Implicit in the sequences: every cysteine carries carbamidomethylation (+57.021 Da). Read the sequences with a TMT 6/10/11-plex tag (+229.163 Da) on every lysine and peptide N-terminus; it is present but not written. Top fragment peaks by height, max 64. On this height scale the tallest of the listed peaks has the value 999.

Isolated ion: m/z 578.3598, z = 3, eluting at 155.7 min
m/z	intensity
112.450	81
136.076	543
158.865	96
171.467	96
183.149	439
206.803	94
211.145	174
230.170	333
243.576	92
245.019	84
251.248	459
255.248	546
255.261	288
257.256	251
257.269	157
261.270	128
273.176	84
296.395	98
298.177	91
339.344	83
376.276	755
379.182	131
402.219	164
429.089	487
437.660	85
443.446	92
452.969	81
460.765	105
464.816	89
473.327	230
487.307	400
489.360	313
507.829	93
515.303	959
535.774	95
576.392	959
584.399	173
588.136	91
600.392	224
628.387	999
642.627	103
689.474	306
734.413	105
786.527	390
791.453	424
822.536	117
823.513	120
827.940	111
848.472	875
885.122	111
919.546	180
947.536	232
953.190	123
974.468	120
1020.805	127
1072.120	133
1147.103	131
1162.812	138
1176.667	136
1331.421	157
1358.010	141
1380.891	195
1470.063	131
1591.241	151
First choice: DGLLYGVPISIK
ID confidence: firm
PTMs: only the fixed ones
Molecular formula: C76[13C]8H139N15[15N]2O21
Matched intensity: 57%
Protein: Fatty-acid amide hydrolase 1 (A0A3Q2CBK4)
Protein's organism: Cyprinodon variegatus
Order taken from the database: D1-G2
What each peak is:
112.450	81	n/a
136.076	543	immonium Y
158.865	96	n/a
171.467	96	n/a
183.149	439	int. PI-CO
206.803	94	n/a
211.145	174	int. PI
230.170	333	intact tag
243.576	92	n/a
245.019	84	n/a
251.248	459	n/a
255.248	546	n/a
255.261	288	n/a
257.256	251	n/a
257.269	157	n/a
261.270	128	n/a
273.176	84	n/a
296.395	98	n/a
298.177	91	int. PIS
339.344	83	n/a
376.276	755	y1
379.182	131	n/a
402.219	164	b2
429.089	487	n/a
437.660	85	n/a
443.446	92	n/a
452.969	81	n/a
460.765	105	n/a
464.816	89	n/a
473.327	230	n/a
487.307	400	a3
489.360	313	y2
507.829	93	n/a
515.303	959	b3
535.774	95	n/a
576.392	959	y3
584.399	173	n/a
588.136	91	n/a
600.392	224	a4
628.387	999	b4
642.627	103	n/a
689.474	306	y4
734.413	105	n/a
786.527	390	y5
791.453	424	b5
822.536	117	n/a
823.513	120	n/a
827.940	111	n/a
848.472	875	b6
885.122	111	n/a
919.546	180	a7
947.536	232	b7
953.190	123	n/a
974.468	120	n/a
1020.805	127	n/a
1072.120	133	n/a
1147.103	131	n/a
1162.812	138	n/a
1176.667	136	n/a
1331.421	157	n/a
1358.010	141	n/a
1380.891	195	n/a
1470.063	131	n/a
1591.241	151	n/a

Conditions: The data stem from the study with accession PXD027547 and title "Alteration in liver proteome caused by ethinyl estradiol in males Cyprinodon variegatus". The sample was prepared from Cyprinodon variegatus. Sample details: run type: fraction series; material: liver; sex: male; TMT mix: 5 ethinyl estradiol 100 ng/L pools and 5 solvent control (DMSO) pools; time: 7 days exposure. The digesting enzyme was trypsin. Run on LTQ Orbitrap Elite.